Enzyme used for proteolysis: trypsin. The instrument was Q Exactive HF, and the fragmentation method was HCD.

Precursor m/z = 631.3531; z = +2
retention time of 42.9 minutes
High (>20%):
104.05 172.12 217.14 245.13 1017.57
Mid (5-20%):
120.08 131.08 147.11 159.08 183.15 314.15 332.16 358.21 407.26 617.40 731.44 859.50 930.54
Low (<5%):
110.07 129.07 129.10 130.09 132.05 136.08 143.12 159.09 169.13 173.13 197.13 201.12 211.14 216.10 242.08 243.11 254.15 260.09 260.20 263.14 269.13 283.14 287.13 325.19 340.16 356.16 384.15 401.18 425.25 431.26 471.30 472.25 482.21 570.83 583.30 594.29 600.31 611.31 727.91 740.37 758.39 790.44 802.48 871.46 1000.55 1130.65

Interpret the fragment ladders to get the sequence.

The precursor's neutral mass is 1260.692 Da, given m/z 631.3531 and charge 2+.

y-ion ladder, read starting at the C-terminus, from H2O plus a proton (19.018):
y1 147.11: +128.09 = K
y2 260.20: +113.09 = L/I
y3 407.26: +147.06 = F
y5 617.40: +210.14 = a gap (could be L/I + P, in either order)
y6 731.44: +114.04 = N
y7 802.48: +71.04 = A
y8 859.50: +57.02 = G
y9 930.54: +71.04 = A
y10 1017.57: +87.03 = S
y11 1130.65: +113.08 = L/I
Intact peptide (MH+) less the final y ion: 131.05 = M

For the b series, read from the N-terminus and start from a proton (1.007):
b2 245.13: +244.12 = a gap (could be F + P, or L/I + M, in either order)
b3 332.16: +87.03 = S

The steps fix MLSAGAN[gap 210.14]FLK, where a mass stands for residues that they leave open. L is written for L/I.

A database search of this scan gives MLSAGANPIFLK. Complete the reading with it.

210.14: PI, 210.137 by calculation
Calculated mass 1260.690 Da; observed 1260.692 Da.

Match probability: 99%
Fragment matches: 147.11 y1, 260.20 y2, 407.26 y3, 617.40 y5, 731.44 y6, 802.48 y7, 859.50 y8, 930.54 y9, 1017.57 y10, 1130.65 y11, 245.13 b2, 332.16 b3, 129.10 y1-H2O, 130.09 y1-NH3, 1000.55 y10-NH3, 314.15 b3-H2O, 217.14 a2, 129.07 internal-AG, 131.08 internal-SA-CO, 159.08 internal-SA, 173.13 internal-LS-CO, 183.15 internal-PI-CO, 201.12 internal-LS, 211.14 internal-PI, 216.10 internal-SAG, 243.11 internal-GAN, 283.14 internal-ANP, 287.13 internal-SAGA, 325.19 internal-NPI, 340.16 internal-GANP, 358.21 internal-PIF, 471.30 internal-PIFL, 472.25 internal-NPIF, 104.05 immonium M, 120.08 immonium F